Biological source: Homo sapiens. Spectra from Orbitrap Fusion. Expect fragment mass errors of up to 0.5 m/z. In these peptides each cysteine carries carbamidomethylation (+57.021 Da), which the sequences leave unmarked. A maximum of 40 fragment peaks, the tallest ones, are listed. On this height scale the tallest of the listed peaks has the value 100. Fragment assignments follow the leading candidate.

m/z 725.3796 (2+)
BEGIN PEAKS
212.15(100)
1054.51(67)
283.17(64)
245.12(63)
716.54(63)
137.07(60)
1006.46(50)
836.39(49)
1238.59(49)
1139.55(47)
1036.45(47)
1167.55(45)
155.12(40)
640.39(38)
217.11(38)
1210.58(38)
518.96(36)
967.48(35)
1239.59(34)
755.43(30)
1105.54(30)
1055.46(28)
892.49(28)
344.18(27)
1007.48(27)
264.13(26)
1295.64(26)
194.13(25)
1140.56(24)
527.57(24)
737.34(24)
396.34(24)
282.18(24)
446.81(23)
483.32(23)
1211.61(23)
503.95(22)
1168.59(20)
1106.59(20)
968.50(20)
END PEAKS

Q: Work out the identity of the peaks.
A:
212.15 → y2
1054.51 → b10
283.17 → y3
716.54 → precursor-H2O++
137.07 → y1-H2O
836.39 → b8
1238.59 → b12
1036.45 → b10-H2O
1167.55 → b11
155.12 → y1
967.48 → b9
1239.59 → b12 iso1
1055.46 → b10 iso1
264.13 → b2
1295.64 → b13
194.13 → y2-H2O
737.34 → b7
396.34 → y4
483.32 → y5
968.50 → b9 iso1

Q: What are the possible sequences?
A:
1. R[Label:13C(6)15N(4)]PGEEGTVMSLAGK[Label:13C(6)15N(2)] - 0.99

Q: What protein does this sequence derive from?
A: Mitochondrial import receptor subunit TOM40 homolog (TOMM40, O96008), residues 240 to 253.

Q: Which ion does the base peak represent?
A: m/z 212.15 is assigned as y2, that is, the last 2 residues (GK), charge 1+.

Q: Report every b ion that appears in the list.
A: b2, b7, b8, b9, b10, b11, b12 and b13.